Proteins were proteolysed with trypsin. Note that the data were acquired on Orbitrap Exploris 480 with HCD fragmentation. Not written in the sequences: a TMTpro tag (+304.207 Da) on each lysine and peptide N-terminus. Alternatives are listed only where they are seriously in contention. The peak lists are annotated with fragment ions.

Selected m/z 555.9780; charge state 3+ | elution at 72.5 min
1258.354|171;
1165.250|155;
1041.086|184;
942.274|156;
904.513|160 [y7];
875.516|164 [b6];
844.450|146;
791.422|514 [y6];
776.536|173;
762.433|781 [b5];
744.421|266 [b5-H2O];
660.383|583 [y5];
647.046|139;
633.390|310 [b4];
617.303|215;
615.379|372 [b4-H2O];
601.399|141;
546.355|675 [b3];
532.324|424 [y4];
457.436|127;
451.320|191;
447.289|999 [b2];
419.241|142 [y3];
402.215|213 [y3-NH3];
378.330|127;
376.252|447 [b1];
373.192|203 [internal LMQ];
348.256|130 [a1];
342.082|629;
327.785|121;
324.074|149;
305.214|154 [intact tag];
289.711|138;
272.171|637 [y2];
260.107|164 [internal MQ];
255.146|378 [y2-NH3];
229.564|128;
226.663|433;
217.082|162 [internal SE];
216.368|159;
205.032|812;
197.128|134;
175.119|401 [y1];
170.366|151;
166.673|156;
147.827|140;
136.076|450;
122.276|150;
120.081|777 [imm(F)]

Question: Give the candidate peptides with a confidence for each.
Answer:
* AAVSELMQLFPR, probability 0.99

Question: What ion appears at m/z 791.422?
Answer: The identity of the m/z 791.422 peak is y6: the last 6 residues (MQLFPR), charge 1+.

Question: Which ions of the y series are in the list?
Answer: y1, y2, y3, y4, y5, y6 and y7.